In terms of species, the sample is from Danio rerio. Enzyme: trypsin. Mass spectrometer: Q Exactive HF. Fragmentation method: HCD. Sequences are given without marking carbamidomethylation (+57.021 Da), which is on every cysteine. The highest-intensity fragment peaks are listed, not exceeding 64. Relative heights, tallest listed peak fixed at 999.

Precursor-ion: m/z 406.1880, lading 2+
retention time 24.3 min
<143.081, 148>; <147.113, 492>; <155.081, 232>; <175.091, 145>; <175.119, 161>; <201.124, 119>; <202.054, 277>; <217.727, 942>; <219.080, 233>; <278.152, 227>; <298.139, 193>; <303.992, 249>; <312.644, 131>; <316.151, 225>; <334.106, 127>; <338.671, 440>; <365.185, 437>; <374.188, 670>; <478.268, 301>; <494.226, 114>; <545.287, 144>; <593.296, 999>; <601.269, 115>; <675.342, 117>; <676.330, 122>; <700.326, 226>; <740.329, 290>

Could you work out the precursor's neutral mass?
It is 810.361 Da, since (m/z − 1.00728) × 2 gives that value.

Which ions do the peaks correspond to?
147.113 -> y1; 155.081 -> b2-64; 219.080 -> b2; 278.152 -> y2; 298.139 -> internal DLS-18; 316.151 -> internal DLS; 334.106 -> b3; 365.185 -> y3; 374.188 -> precursor-64^2; 478.268 -> y4; 593.296 -> y5; 676.330 -> y6-64; 740.329 -> y6

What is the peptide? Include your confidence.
{"AM[Oxidation]DLSMK": "99%"}

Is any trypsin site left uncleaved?
No missed sites.